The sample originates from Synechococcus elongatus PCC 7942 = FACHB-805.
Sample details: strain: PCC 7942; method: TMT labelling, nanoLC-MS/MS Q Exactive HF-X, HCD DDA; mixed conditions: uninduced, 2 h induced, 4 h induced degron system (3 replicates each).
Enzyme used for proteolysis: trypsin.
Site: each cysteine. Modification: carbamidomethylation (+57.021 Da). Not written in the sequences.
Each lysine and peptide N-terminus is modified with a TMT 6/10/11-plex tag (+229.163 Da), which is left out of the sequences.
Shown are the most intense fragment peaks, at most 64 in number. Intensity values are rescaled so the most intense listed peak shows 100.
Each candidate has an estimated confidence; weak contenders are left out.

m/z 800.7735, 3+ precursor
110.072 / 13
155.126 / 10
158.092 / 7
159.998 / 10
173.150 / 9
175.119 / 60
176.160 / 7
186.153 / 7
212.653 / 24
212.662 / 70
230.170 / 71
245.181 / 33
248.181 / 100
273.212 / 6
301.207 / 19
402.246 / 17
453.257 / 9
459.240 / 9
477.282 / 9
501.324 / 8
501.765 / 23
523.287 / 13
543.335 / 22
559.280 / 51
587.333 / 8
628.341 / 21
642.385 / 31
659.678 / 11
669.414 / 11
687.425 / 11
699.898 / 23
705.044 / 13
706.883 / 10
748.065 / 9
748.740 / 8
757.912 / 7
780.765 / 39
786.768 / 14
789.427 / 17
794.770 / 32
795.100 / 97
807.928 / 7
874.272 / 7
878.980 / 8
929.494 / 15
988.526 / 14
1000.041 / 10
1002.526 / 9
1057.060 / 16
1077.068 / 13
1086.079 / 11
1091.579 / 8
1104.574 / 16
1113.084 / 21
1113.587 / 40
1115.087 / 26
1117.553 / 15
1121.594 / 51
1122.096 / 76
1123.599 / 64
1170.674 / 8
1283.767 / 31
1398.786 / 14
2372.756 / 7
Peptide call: AIEMGRDDLANKPENIR
Posterior probability: 99%
Modifications: only the fixed ones
Molecular formula: C96[13C]8H176N28[15N]2O32S
Calculated mass: 2399.2997 Da
Explained intensity: 41%
Cleavages seen: 9 of 16
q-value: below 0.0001
Species: Synechococcus elongatus
Precursor neutral mass: 2399.299 Da
Peak labels:
m/z 158.092: y1-NH3
m/z 175.119: y1
m/z 230.170: whole tag
m/z 273.212: a1
m/z 301.207: b1
m/z 402.246: y3
m/z 501.765: b7^2
m/z 543.335: b3
m/z 559.280: b8^2
m/z 628.341: y5
m/z 642.385: y9^2
m/z 699.898: y10^2
m/z 794.770: precursor-H2O^3
m/z 795.100: precursor-NH3^3
m/z 929.494: y14^2
m/z 1000.041: b14^2
m/z 1002.526: b7
m/z 1057.060: b15^2
m/z 1117.553: b8
m/z 1170.674: y8
m/z 1283.767: y9
m/z 1398.786: y10